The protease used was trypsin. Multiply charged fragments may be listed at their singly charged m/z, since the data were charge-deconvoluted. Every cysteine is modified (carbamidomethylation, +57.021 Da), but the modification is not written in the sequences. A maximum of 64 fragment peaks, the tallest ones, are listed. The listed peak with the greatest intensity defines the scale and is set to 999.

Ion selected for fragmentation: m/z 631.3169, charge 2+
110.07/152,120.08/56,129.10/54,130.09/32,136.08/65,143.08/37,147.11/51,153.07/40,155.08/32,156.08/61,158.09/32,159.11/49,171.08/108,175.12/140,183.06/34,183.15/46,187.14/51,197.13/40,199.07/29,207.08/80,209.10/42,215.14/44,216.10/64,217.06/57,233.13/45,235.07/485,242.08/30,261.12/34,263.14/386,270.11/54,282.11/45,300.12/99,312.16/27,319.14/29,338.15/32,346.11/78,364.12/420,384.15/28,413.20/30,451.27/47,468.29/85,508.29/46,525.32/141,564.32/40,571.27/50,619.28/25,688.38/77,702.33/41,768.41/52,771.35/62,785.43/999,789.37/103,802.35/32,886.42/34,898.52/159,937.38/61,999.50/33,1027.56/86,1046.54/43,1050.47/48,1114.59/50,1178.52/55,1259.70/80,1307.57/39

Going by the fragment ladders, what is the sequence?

The precursor at m/z 631.3169 with charge 2+ has a neutral mass of 1260.619 Da.

y-ion ladder, read starting at the C-terminus, from H2O plus a proton (19.018):
y1 175.12: +156.10 = R
y? 468.29: +293.17 = possibly H + R
y? 525.32: +57.03 = G
y? 688.38: +163.06 = Y
y? 785.43: +97.05 = P
y? 898.52: +113.09 = L/I
y? 1027.56: +129.04 = E
y? 1114.59: +87.03 = S
From the final y ion to the full peptide (MH+): 147.04 = M(+15.99)

b series from the N-terminal end, starting value H+ (1.007):
b2 235.07: +234.06 = possibly M(+15.99) + S
b3 364.12: +129.05 = E

That gives M(ox)SELPYG(293.17 Da)R; these steps do not settle the rest. Mass does not tell L from I, so L stands for either.

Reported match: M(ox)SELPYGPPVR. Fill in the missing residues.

The gap of 293.17 is PPV, calculated 293.174.
The whole peptide comes to 1260.617 Da, against 1260.619 measured.

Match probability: 99%
Labelled peaks: {"785.43": "y7", "235.07": "b2", "364.12": "b3", "898.52": "y8", "525.32": "y5", "175.12": "y1", "171.08": "b2-CH4SO", "300.12": "b3-CH4SO", "1027.56": "y9", "468.29": "y4", "207.08": "a2", "346.11": "b3-H2O", "688.38": "y6", "136.08": "immonium Y", "217.06": "b2-H2O", "768.41": "y7-NH3", "1114.59": "y10", "508.29": "y5-NH3", "233.13": "PY-CO internal", "197.13": "PV internal", "261.12": "PY internal", "155.08": "GP internal", "158.09": "y1-NH3", "413.20": "b4-CH4SO"}